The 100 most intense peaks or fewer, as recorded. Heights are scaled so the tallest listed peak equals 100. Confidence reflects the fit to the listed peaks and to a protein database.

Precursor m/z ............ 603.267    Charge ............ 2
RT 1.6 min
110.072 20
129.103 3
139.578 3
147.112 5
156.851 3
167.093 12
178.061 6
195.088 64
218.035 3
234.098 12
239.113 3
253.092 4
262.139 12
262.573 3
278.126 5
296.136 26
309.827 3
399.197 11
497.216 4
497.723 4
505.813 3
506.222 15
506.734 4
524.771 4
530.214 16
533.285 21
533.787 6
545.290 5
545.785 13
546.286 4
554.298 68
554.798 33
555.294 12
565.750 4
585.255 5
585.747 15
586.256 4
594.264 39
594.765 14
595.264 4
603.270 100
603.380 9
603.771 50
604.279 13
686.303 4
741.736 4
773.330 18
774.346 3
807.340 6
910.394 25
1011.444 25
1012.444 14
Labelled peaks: immonium H = 110.072 | y1-H2O = 129.103 | y1 = 147.112 | a2 = 167.093 | b2 = 195.088 | HT internal = 239.113 | HD internal = 253.092 | y2 = 262.139 | b3-H2O = 278.126 | b3 = 296.136 | y3 = 399.197 | y9-H2O^2 = 497.216 | y9-NH3^2 = 497.723 | y9^2 = 506.222 | b10^2 = 530.214 | y10-H2O^2 = 565.750 | precursor-H2O^2 = 594.264 | precursor-H2O^2 13C = 594.765 | precursor-H2O^2 13C2 = 595.264 | precursor^2 = 603.270 | precursor^2 13C = 603.771 | precursor^2 13C2 = 604.279 | y6 = 686.303 | y7 = 773.330 | b8 = 807.340 | y8 = 910.394 | y9 = 1011.444 | y9 13C = 1012.444
Interpretation: GHTHSSAEHDK - 99%
Modifications: none | Elemental formula: C48H72N18O19 | Share of listed intensity explained: 68% | Bonds covered: 7 of 10 | From protein: Sex comb on midleg-like protein 2 (SCML2, Q9UQR0) | Protein's organism: Homo sapiens | Neutral mass: 1204.519 Da | Order not fixed by the main ion series: G1-H2, S6-E8

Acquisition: Sample from Homo sapiens. Sample conditions: material: cell line; strain: TOV112DR. Proteolytic enzyme: trypsin. MS2 fragmentation method: HCD.